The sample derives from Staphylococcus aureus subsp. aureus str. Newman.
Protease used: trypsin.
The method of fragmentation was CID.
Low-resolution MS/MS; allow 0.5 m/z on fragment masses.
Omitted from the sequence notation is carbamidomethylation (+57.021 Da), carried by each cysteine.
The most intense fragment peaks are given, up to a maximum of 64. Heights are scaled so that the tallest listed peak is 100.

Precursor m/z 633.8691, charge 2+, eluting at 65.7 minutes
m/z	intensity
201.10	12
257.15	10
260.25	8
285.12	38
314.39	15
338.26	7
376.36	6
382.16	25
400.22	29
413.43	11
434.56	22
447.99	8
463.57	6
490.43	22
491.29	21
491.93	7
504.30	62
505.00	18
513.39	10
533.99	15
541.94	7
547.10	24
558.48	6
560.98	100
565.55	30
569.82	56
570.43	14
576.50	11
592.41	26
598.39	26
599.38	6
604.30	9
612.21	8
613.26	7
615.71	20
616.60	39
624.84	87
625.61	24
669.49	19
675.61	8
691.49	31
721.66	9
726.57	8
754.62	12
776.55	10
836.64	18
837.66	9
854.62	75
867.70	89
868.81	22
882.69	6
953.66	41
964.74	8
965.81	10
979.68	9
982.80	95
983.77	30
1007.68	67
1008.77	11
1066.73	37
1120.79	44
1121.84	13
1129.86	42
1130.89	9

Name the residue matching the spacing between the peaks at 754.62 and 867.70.
Observed difference: 113.08. Matching residue: leucine or isoleucine (L/I). Residue mass: 113.08.

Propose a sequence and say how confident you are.
HFDLRPAGIIK
Estimated probability: 99%

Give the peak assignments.
260.25 y2, 598.39 y6, 754.62 y7, 867.70 y8, 434.56 y8^2+, 982.80 y9, 491.93 y9^2+, 1129.86 y10, 565.55 y10^2+, 285.12 b2, 400.22 b3, 513.39 b4, 669.49 b5, 447.99 b8^2+, 1007.68 b9, 504.30 b9^2+, 1120.79 b10, 560.98 b10^2+, 413.43 y4-NH3, 964.74 y9-H2O, 382.16 b3-H2O, 257.15 a2, 624.84 precursor-H2O^2+, 599.38 y6 iso1, 868.81 y8 iso1, 983.77 y9 iso1, 1008.77 b9 iso1, 1121.84 b10 iso1, 1130.89 y10 iso1

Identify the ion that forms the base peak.
The peak at m/z 560.98 is assigned to b10^2+, which represents the first 10 residues (HFDLRPAGII), charge 2+.

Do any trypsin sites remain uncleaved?
Zero.

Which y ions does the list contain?
y2, y6, y7, y8, y9 and y10.

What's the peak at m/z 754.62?
m/z 754.62 is identified as y7, representing the last 7 residues (RPAGIIK), charge 1+.